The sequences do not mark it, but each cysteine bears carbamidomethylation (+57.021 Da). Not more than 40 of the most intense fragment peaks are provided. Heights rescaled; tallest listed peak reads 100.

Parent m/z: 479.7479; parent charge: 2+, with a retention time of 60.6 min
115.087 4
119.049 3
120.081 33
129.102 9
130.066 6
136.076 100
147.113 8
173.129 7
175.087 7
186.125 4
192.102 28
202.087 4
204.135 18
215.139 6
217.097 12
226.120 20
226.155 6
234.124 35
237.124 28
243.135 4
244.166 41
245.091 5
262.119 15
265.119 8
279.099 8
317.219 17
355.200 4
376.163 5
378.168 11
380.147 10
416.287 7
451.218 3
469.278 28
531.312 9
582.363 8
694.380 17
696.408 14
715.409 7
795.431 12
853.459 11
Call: YTYDVLGK
Probability correct: 0.99
Could also be: none
Calculated monoisotopic mass: 957.4807 Da
Mass error: +0.5 ppm
Share of listed intensity explained: 44%
Bonds covered: 7 of 7
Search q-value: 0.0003
Peaks accounted for:
ion	m/z
imm(Y)	136.076
a2	237.124
y2	204.135
y6	694.380
y3	317.219
y7	795.431
internal-YDV	378.168
internal-TYD	380.147
y1-18	129.102
y5	531.312
b2	265.119
y1	147.113
y4	416.287
y2-18	186.125
Apparently also in the isolation window: NFNLPQPK (2+, m/z 479.26): y2 244.166, b2 262.119, b3 376.163, y4 469.278, y5 582.363, y6 696.408

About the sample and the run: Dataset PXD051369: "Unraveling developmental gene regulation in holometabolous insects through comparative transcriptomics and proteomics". This sample is of Bombyx mori origin. Recorded for this sample: material: whole animal; time: pupa, day 3 post-pupation; stage: pupa. Proteins were cut into peptides with trypsin. Spectra were acquired by HCD fragmentation; the instrument was Orbitrap Exploris 480.